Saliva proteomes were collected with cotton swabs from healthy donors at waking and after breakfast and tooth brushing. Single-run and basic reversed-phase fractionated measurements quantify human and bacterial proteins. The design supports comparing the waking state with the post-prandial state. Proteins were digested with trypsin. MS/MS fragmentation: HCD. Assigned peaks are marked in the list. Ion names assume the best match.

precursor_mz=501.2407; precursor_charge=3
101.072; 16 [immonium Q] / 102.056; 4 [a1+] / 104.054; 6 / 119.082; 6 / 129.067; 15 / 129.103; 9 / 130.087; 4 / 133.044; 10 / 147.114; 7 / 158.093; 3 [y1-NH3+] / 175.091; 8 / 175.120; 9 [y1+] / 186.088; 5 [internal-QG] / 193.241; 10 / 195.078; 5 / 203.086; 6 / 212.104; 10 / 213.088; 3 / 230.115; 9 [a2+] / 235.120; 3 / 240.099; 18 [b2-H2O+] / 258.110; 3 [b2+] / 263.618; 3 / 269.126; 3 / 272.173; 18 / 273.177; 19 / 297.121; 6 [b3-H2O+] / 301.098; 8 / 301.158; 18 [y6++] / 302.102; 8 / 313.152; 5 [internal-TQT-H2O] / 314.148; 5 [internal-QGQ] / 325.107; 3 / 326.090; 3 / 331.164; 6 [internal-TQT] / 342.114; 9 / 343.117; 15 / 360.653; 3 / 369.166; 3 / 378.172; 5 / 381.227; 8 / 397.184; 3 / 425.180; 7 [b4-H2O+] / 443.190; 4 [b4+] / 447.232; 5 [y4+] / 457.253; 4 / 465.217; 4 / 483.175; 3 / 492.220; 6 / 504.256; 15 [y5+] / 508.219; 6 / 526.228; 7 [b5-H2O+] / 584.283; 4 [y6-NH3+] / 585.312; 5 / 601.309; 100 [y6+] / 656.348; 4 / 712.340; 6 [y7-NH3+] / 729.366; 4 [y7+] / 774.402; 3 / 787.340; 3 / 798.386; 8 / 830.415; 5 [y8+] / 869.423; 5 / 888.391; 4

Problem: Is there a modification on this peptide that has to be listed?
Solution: Nope.

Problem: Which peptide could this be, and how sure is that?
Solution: EQGQTQTQPGSGQR - 0.99

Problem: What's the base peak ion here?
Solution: The signal at m/z 601.309 corresponds to y6+, namely the last 6 residues (PGSGQR), charge 1+.

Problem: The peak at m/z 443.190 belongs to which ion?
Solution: Assignment for m/z 443.190: b4+, i.e. the first 4 residues (EQGQ), charge 1+.

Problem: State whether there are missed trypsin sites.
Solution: None present.